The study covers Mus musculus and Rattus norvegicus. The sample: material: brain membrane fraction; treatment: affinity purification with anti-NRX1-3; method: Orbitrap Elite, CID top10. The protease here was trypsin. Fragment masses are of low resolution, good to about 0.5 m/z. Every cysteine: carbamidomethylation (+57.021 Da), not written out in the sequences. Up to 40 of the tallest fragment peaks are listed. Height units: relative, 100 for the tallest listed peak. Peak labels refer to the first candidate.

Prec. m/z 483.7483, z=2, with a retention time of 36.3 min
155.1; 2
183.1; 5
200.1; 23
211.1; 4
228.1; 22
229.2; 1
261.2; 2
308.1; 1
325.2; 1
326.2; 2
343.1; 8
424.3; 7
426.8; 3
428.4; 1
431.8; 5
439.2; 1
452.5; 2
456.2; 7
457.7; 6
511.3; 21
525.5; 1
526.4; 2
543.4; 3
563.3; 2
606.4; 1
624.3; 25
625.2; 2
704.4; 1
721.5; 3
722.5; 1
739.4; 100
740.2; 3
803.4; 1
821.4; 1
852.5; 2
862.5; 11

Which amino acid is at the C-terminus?
K = lysine.

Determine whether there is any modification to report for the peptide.
Modifications to report: none.

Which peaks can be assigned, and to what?
ion	m/z
y2	261.2
y3	424.3
y4	511.3
y5	624.3
y6	739.4
y7^2	426.8
b2	228.1
b3	343.1
b4	456.2
b5	543.4
y6-18	721.5
b2-17	211.1
a2	200.1
y5 iso1	625.2
y6-18 iso1	722.5

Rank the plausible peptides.
1. NLDLSYNK (confidence 99%)

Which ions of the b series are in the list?
b2, b3, b4 and b5.

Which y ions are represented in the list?
y2, y3, y4, y5, y6 and y7.

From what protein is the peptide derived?
Leucine-rich repeat transmembrane neuronal protein 4 (Lrrtm4, Q80XG9, Mus musculus), residues 137 to 144; it is shared, with other genes numbering 1.

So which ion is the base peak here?
The ion at m/z 739.4 is y6, corresponding to the last 6 residues (DLSYNK), charge 1+.